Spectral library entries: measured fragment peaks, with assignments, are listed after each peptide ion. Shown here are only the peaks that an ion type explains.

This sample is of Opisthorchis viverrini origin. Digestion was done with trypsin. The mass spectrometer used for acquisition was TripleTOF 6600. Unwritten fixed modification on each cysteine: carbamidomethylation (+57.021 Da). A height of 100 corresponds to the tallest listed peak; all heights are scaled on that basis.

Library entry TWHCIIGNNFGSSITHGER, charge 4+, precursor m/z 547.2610
'110.072': 32 = imm(H), '120.081': 93 = imm(F), '175.120': 20 = y1, '260.141': 20 = a2, '425.191': 44 = b3, '498.242': 31 = y4, '585.223': 34 = b4, '599.292': 100 = y5, '670.311': 80 = a5, '698.317': 55 = b5,
'712.378': 38 = y6, '811.402': 25 = b6, '868.401': 20 = b7, '886.453': 19 = y8, '943.463': 39 = y9, '965.429': 19 = b8-NH3, '982.444': 22 = b8, '1096.518': 23 = b9, '1358.586': 77 = y13-NH3, '1375.622': 70 = y13,
'1471.683': 20 = y14-NH3
Match probability: 0.99

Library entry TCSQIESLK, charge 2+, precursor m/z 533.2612
'147.112': 24 = y1, '234.088': 19 = a2, '260.193': 11 = y2, '262.084': 86 = b2, '347.229': 24 = y3, '476.268': 38 = y4, '477.183': 14 = b4, '524.270': 29 = parent-H2O^2, '589.366': 33 = y5, '719.306': 14 = b6,
'804.447': 100 = y7, '919.420': 10 = b8, '947.438': 18 = y8-NH3, '964.482': 29 = y8
Match probability: 0.99

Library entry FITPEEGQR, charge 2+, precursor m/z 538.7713
'120.082': 15 = imm(F), '233.168': 39 = a2, '261.162': 51 = b2, '344.198': 6 = b3-H2O, '360.196': 9 = y3, '362.208': 29 = b3, '399.692': 3 = y7-H2O^2, '529.777': 15 = parent-H2O^2, '618.291': 6 = y5, '715.336': 22 = y6,
'816.383': 100 = y7, '911.472': 5 = y8-H2O
Match probability: 0.95

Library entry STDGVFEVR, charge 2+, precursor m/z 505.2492
'161.092': 23 = a2, '189.086': 19 = b2, '274.187': 9 = y2, '286.103': 13 = b3-H2O, '361.142': 17 = b4, '403.229': 9 = y3, '411.217': 9 = y7^2, '496.243': 39 = parent-H2O^2, '550.289': 65 = y4, '649.358': 19 = y5,
'706.383': 41 = y6, '821.407': 100 = y7, '922.466': 4 = y8
Match probability: 0.99

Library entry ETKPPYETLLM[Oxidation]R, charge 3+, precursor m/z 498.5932
'102.055': 21 = a1, '136.076': 39 = imm(Y), '175.120': 7 = y1, '213.089': 5 = b2-H2O, '218.124': 6 = y3^2, '258.155': 6 = y2-CH4SO, '322.153': 22 = y2, '435.238': 100 = y3, '438.241': 14 = b4-H2O, '535.285': 50 = b5-H2O,
'548.323': 50 = y4, '649.370': 81 = y5, '698.357': 56 = b6-H2O, '760.401': 6 = y6-H2O, '778.424': 17 = y6, '827.391': 40 = b7-H2O, '928.435': 9 = b8-H2O, '946.452': 9 = b8, '1041.529': 13 = b9-H2O, '1135.574': 12 = y9,
'1263.679': 13 = y10, '1364.732': 5 = y11
Match probability: 0.99